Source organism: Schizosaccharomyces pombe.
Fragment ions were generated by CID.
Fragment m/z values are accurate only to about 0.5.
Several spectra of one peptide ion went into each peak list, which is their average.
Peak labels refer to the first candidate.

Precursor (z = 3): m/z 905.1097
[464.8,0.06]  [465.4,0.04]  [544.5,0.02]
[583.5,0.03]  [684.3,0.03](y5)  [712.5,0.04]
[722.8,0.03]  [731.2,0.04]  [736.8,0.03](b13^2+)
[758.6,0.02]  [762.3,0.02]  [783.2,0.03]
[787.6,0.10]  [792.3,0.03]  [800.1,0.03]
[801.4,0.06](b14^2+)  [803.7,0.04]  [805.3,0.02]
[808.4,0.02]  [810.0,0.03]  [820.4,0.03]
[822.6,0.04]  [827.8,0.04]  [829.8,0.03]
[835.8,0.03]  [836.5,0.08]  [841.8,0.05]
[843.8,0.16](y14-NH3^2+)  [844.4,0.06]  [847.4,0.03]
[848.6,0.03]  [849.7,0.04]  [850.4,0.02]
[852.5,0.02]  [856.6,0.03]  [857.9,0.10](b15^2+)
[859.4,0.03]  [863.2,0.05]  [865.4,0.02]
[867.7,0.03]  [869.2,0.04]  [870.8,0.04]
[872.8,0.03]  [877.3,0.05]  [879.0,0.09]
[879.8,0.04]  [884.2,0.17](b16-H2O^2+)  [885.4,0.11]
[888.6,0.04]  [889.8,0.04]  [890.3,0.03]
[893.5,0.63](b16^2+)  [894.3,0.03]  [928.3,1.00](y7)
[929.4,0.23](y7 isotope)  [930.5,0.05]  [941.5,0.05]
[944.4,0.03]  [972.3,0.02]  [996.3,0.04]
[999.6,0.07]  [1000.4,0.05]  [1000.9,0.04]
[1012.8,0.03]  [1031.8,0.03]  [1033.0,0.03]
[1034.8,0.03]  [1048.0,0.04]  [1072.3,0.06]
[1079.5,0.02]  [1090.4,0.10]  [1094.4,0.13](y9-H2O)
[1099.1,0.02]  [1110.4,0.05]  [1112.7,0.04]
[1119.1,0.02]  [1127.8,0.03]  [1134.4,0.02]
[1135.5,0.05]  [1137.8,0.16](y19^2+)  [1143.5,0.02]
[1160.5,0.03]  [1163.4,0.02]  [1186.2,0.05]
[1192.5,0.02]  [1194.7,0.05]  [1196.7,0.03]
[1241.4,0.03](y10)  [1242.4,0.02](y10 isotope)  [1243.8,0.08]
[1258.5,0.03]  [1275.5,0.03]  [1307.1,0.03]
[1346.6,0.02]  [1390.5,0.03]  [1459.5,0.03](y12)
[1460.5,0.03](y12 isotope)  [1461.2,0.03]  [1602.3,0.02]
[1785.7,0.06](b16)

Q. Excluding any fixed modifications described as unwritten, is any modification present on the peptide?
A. The answer is no.

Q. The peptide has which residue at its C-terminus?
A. That is arginine (R).

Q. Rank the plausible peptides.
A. LLVNPDDEDDKAFELAPFTNFFR (almost certain)

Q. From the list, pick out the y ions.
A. y5, y7, y10, y12 and y19.